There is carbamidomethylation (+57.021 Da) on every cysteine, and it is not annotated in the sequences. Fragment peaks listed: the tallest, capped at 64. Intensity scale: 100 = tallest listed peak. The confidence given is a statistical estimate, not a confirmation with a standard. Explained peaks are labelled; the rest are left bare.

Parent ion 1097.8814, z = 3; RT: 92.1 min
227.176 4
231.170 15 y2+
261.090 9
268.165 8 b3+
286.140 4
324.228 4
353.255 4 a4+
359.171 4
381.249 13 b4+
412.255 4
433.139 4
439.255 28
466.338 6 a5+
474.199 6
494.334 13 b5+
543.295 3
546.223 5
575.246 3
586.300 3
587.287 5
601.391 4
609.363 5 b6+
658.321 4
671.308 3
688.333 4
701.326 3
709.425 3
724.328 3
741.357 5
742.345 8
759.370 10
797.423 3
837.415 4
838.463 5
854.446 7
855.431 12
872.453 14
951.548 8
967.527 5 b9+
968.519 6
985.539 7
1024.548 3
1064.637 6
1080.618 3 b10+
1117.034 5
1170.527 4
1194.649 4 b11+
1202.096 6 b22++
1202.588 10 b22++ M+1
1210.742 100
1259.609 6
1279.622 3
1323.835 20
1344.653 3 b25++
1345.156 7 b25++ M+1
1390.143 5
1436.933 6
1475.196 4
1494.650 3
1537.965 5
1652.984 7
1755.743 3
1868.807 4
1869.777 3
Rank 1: GLPLIDPNFINPSQMHLPSDSEIGDMEIIV (0.90)
Theoretical neutral mass: 3290.6203 Da
Cleavages seen: 10 of 29
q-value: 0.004
Measured neutral mass: 3290.622 Da
Probably co-isolated: LALNMDTLIPATALGVVELIK (2+), giving 412.255 b4+, 543.295 b5+, 601.391 y5+, 658.321 b6+, 759.370 b7+, 872.453 b8+, 985.539 b9+, 1210.742 y12+, 1537.965 y15+, 1652.984 y16+

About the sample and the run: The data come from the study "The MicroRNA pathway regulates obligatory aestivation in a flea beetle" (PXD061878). Sample organism: Psylliodes chrysocephalus. The study asks whether the microRNA pathway regulates obligatory summer dormancy (aestivation) in the cabbage stem flea beetle. Female adults fed dsRNA against Dicer-1 and Drosha, or control dsRNA against GFP, were sampled before aestivation (5 days) and during aestivation (15 days), with controls also at 30 days. Whole-body proteomes were compared by label-free quantification. The sample: material: whole body, adult females (pool of 4). Enzymatic digestion was performed using trypsin. The spectra come from Q Exactive, and fragmentation was by HCD.